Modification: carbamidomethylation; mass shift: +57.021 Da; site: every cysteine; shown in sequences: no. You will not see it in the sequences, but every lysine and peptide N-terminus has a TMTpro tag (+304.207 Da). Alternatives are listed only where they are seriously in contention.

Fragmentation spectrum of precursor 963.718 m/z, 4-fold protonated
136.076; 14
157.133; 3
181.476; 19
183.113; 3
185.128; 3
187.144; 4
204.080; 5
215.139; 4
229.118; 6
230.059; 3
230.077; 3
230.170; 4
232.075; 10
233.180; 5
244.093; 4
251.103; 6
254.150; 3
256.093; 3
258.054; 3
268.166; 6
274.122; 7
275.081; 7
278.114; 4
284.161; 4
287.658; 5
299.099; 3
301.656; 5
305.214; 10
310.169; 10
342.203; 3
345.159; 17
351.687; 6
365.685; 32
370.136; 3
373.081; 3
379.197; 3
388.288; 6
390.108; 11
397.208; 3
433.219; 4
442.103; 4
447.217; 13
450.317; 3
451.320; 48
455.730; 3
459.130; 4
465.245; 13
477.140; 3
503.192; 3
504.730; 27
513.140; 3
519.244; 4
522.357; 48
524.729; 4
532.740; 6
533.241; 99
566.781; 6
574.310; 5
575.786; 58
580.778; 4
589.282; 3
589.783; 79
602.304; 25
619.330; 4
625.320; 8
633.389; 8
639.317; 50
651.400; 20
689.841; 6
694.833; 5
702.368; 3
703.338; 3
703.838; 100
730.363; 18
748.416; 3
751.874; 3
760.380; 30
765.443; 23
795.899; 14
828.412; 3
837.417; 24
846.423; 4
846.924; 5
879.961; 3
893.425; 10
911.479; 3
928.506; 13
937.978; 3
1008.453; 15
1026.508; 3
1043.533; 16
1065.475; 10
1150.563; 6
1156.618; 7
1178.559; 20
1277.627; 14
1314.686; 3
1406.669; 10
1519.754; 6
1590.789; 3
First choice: CHQYDGLVELATICALCNDSALDYNEAK
Chance of being right: 99%
Modifications: only the fixed ones
Formula: C152[13C]14H261N39[15N]4O55S3
Calculated monoisotopic mass: 3850.8461 Da
Backbone bonds with an ion: 20 of 27
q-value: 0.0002
Fragment assignments: 451.320 (y1) | 522.357 (y2) | 651.400 (y3) | 765.443 (y4) | 928.506 (y5) | 1043.533 (y6) | 1156.618 (y7) | 1314.686 (y9) | 465.245 (b1) | 602.304 (b2) | 301.656 (b2^2) | 730.363 (b3) | 365.685 (b3^2) | 893.425 (b4) | 447.217 (b4^2) | 1008.453 (b5) | 504.730 (b5^2) | 1065.475 (b6) | 533.241 (b6^2) | 1178.559 (b7) | 589.783 (b7^2) | 1277.627 (b8) | 639.317 (b8^2) | 1406.669 (b9) | 703.838 (b9^2) | 1519.754 (b10) | 760.380 (b10^2) | 1590.789 (b11) | 795.899 (b11^2) | 846.423 (b12^2) | 633.389 (y3-H2O) | 748.416 (y4-NH3) | 911.479 (y5-NH3) | 1026.508 (y6-NH3) | 524.729 (b6-NH3^2) | 580.778 (b7-H2O^2) | 694.833 (b9-H2O^2) | 751.874 (b10-NH3^2) | 837.417 (b12-H2O^2) | 574.310 (a2) | 702.368 (a3) | 1150.563 (a7) | 157.133 (int(LA-CO)) | 185.128 (int(LA)) | 187.144 (int(TI-CO)) | 204.080 (int(CA-CO)) | 215.139 (int(TI)) | 229.118 (int(VE)) | 230.077 (int(ND)) | 232.075 (int(CA)) | 244.093 (int(NE)) | 274.122 (int(IC)) | 275.081 (int(CN)) | 278.114 (int(YN)) | 342.203 (int(LVE)) | 345.159 (int(ICA)) | 390.108 (int(CND)) | 477.140 (int(CNDS)) | 503.192 (int(LCND)) | 136.076 (immonium Y) | 305.214 (cleaved tag) | 846.924 (b12^2 M+1)

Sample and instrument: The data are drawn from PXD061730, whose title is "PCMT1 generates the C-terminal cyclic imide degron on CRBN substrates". Species in the dataset: Homo sapiens and Mus musculus. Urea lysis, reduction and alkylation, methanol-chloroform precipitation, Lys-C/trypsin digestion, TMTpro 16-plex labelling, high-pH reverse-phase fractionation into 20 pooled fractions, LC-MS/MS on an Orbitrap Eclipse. Sample details: run type: fraction series; material: hippocampus; tmt channels: wild type and Crbn knockout mice (4 each); fraction: 10. Digestion of the proteins employed trypsin. Mass spectrometer: Orbitrap Eclipse. Fragmentation method: HCD.